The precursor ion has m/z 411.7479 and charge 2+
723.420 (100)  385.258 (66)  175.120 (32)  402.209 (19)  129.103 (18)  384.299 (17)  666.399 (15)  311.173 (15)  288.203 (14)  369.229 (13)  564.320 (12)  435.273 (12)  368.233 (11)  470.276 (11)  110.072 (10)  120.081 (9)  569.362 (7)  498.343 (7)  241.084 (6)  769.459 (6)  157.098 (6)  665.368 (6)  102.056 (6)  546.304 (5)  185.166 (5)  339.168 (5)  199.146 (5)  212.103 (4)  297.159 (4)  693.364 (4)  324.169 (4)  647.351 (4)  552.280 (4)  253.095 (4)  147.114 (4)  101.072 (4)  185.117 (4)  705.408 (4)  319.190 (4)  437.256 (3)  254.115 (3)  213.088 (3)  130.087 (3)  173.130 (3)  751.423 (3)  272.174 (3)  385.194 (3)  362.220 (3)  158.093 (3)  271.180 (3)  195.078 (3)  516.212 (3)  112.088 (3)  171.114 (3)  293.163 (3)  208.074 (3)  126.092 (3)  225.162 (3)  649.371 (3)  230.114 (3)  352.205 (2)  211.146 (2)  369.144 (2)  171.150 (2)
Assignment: VGN(-17.03)ALPLR (75%)
Neutral mass: 821.481 Da
Peak labels:
723.420 (100)(y7)  385.258 (66)(y3)  175.120 (32)(y1)  402.209 (19)(unassigned)  129.103 (18)(a2)  384.299 (17)(unassigned)  666.399 (15)(y6)  311.173 (15)(unassigned)  288.203 (14)(y2)  369.229 (13)(unassigned)  564.320 (12)(unassigned)  435.273 (12)(unassigned)  368.233 (11)(y3-NH3)  470.276 (11)(unassigned)  110.072 (10)(unassigned)  120.081 (9)(unassigned)  569.362 (7)(unassigned)  498.343 (7)(y4)  241.084 (6)(unassigned)  769.459 (6)(unassigned)  157.098 (6)(b2)  665.368 (6)(unassigned)  102.056 (6)(unassigned)  546.304 (5)(unassigned)  185.166 (5)(unassigned)  339.168 (5)(internal GN(-17.03)AL)  199.146 (5)(unassigned)  212.103 (4)(unassigned)  297.159 (4)(unassigned)  693.364 (4)(unassigned)  324.169 (4)(unassigned)  647.351 (4)(unassigned)  552.280 (4)(unassigned)  253.095 (4)(unassigned)  147.114 (4)(unassigned)  101.072 (4)(unassigned)  185.117 (4)(unassigned)  705.408 (4)(unassigned)  319.190 (4)(unassigned)  437.256 (3)(unassigned)  254.115 (3)(b3)  213.088 (3)(unassigned)  130.087 (3)(unassigned)  173.130 (3)(unassigned)  751.423 (3)(unassigned)  272.174 (3)(unassigned)  385.194 (3)(unassigned)  362.220 (3)(unassigned)  158.093 (3)(y1-NH3)  271.180 (3)(y2-NH3)  195.078 (3)(unassigned)  516.212 (3)(unassigned)  112.088 (3)(imm. R-NH3)  171.114 (3)(unassigned)  293.163 (3)(unassigned)  208.074 (3)(unassigned)  126.092 (3)(unassigned)  225.162 (3)(unassigned)  649.371 (3)(y6-NH3)  230.114 (3)(unassigned)  352.205 (2)(unassigned)  211.146 (2)(internal LP)  369.144 (2)(unassigned)  171.150 (2)(unassigned)

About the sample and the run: Organism(s): Acididesulfobacillus acetoxydans. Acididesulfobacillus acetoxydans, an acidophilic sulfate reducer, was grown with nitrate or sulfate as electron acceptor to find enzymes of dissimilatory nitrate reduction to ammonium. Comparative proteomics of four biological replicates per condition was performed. Experimental condition: strain: DSM 29876; material: cells; medium: anoxic basal medium with glycerol and yeast extract; time: mid-exponential phase; treatment: nitrate as electron acceptor (20 mM nitrate). Cleaved with trypsin. Instrument and fragmentation method: Orbitrap Exploris 480, HCD.